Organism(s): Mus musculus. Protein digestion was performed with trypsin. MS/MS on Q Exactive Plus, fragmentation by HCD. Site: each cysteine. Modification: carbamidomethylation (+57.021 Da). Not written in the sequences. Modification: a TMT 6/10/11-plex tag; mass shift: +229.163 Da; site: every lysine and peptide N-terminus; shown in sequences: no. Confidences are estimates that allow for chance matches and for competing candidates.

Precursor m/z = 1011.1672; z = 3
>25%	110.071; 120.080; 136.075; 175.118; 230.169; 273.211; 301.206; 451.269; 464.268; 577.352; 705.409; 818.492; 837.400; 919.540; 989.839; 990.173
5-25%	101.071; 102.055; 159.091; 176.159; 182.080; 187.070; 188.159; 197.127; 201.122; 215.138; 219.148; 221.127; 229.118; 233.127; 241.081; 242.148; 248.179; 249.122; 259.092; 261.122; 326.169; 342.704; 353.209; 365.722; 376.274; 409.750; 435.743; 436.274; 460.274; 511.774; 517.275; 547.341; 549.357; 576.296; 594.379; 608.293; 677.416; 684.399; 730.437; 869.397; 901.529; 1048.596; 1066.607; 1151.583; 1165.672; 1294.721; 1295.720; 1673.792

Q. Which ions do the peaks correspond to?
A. 101.07 imm Q; 102.06 imm E; 120.08 imm F; 136.08 imm Y; 175.12 y1; 197.13 IT-H2O internal; 201.12 VE-CO internal; 215.14 IT internal; 221.13 TF-CO internal; 229.12 VE internal; 230.17 cleaved tag; 233.13 PY-CO internal; 242.15 IQ internal; 249.12 TF internal; 261.12 PY internal; 273.21 a1; 301.21 b1; 326.17 VEP internal; 436.27 a2; 464.27 b2; 549.36 a3; 576.30 y7-CH4SO^2; 577.35 b3; 608.29 y7^2; 677.42 a4; 705.41 b4; 730.44 y4-CH4SO; 818.49 b5; 837.40 y11-CH4SO^2; 869.40 y11^2; 901.53 b6-H2O; 919.54 b6; 989.84 p-CH4SO^3; 990.17 p-CH4SO^3+i; 1048.60 b7-H2O; 1066.61 b7; 1151.58 y7-CH4SO; 1165.67 b8; 1294.72 b9; 1295.72 b9+i; 1673.79 y11-CH4SO

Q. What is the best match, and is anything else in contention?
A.
1. AYIQITFVEPYFDEYEM(+15.99)KDR [0.90]

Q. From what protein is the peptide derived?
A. Dedicator of cytokinesis protein 8 (Dock8, Q8C147), residues 1862 to 1881.